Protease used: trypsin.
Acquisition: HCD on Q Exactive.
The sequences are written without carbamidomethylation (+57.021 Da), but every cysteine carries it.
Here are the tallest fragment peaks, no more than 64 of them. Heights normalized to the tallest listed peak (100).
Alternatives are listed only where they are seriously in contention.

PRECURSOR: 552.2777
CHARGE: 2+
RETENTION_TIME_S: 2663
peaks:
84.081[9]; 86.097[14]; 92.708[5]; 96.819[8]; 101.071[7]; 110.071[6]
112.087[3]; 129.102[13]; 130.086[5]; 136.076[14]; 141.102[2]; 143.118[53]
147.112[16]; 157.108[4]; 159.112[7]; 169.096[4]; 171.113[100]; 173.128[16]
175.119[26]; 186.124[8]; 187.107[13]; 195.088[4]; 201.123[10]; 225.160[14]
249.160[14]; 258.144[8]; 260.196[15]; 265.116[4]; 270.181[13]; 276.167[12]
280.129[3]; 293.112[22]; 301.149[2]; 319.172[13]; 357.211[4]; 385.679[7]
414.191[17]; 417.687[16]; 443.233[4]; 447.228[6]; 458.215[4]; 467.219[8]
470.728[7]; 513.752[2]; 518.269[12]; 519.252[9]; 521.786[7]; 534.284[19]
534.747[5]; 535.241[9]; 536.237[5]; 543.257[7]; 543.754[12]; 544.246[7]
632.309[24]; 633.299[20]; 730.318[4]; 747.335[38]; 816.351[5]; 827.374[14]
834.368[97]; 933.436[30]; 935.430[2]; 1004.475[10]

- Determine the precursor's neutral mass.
  The neutral mass is 1102.541 Da, from (m/z − 1.00728) × 2.

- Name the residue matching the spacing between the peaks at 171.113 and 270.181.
  The gap equals 99.068 and corresponds to valine (V), which has a residue mass of 99.068.

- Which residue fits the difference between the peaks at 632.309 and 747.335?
  The peaks are 115.026 apart, matching aspartate (D) with residue mass 115.027.

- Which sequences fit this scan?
  VAVSDNAQGSR (confidence 0.99)

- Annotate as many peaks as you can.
  101.071: immonium Q, 112.087: immonium R-NH3, 143.118: a2, 157.108: y1-H2O, 159.112: internal-VS-CO, 169.096: internal-VS-H2O, 171.113: b2, 175.119: y1, 187.107: internal-VS, 258.144: internal-AVS, 270.181: b3, 319.172: y3, 357.211: b4, 417.687: y8++, 447.228: y4, 458.215: y9-H2O++, 467.219: y9++, 518.269: y5, 632.309: y6, 747.335: y7, 816.351: y8-H2O, 834.368: y8, 933.436: y9, 1004.475: y10

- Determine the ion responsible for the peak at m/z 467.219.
  m/z 467.219 is identified as y9++, representing the last 9 residues (VSDNAQGSR), charge 2+.

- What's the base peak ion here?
  You are looking at b2 at m/z 171.113, which corresponds to the first 2 residues (VA), charge 1+.

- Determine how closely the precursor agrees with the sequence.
  The calculated value is m/z 552.2756, and the resulting error is +3.8 ppm.